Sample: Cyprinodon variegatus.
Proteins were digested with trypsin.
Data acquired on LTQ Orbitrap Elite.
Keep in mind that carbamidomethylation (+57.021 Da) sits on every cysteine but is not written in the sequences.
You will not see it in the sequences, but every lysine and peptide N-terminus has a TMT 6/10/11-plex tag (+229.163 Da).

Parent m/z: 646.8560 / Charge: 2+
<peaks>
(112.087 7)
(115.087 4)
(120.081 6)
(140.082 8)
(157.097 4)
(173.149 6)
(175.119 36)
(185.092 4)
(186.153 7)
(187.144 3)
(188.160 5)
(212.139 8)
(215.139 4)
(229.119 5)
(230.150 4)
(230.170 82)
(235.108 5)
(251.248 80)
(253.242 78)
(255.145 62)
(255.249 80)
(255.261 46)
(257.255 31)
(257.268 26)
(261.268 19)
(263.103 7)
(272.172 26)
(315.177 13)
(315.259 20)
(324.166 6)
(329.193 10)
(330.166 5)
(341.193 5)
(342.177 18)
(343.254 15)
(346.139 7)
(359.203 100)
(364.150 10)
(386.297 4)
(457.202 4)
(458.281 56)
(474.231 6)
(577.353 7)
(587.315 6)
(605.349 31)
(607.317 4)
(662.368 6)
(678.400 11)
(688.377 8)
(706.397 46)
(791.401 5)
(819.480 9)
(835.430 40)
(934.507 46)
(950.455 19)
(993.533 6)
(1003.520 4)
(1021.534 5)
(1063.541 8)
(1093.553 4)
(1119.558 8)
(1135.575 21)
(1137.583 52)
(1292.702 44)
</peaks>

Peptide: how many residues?
The peptide is 9 residues long.

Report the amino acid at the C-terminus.
That is arginine (R).

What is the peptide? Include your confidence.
{"IDFTLDSPR": 0.99}

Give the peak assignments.
112.087 → immonium R-17
120.081 → immonium F
157.097 → internal SP-28
175.119 → y1
185.092 → internal SP
187.144 → internal TL-28
215.139 → internal TL
229.119 → internal LD
230.170 → whole tag
235.108 → internal DF-28
255.145 → y2-17
263.103 → internal DF
272.172 → y2
315.259 → a1
330.166 → internal TLD
341.193 → y3-18
342.177 → y3-17
343.254 → b1
346.139 → internal DFT-18
359.203 → y3
364.150 → internal DFT
457.202 → y4-17
458.281 → b2
474.231 → y4
577.353 → a3
587.315 → y5
605.349 → b3
678.400 → a4
706.397 → b4
819.480 → b5
835.430 → y7
934.507 → b6
950.455 → y8
1003.520 → b7-18
1021.534 → b7
1292.702 → p

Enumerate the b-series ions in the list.
b1, b2, b3, b4, b5, b6 and b7.